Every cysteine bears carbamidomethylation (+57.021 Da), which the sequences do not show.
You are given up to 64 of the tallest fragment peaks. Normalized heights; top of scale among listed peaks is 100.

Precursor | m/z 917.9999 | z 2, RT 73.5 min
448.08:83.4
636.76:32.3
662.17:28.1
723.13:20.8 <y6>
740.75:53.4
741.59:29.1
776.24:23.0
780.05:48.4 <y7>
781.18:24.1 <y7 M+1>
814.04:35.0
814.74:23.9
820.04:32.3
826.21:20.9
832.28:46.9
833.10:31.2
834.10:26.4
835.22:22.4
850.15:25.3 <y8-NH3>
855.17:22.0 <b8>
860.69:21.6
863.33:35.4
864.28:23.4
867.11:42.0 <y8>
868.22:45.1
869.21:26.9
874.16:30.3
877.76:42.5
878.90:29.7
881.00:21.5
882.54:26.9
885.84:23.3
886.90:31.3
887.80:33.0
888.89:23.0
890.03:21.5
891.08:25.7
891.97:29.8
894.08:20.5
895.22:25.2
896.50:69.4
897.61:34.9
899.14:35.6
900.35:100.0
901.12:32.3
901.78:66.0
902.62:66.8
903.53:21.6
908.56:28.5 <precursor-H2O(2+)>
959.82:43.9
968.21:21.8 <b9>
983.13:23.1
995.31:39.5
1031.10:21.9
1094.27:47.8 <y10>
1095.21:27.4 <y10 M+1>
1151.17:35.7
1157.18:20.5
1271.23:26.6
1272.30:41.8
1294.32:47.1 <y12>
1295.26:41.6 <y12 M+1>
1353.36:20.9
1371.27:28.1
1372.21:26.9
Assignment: LTNLVSLNLSGNFSDLK
Posterior probability: 90%
Modifications: none
Elemental formula: C81H135N21O27
Intensity explained: 18%
Backbone bonds with an ion: 6 of 16
Residues the ladder does not order: L1-V5, S6-L7, N12-K17

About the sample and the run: The proteins were cleaved with trypsin. Precursor fragmentation: CID. The fragment scans are low resolution (about ±0.5 m/z).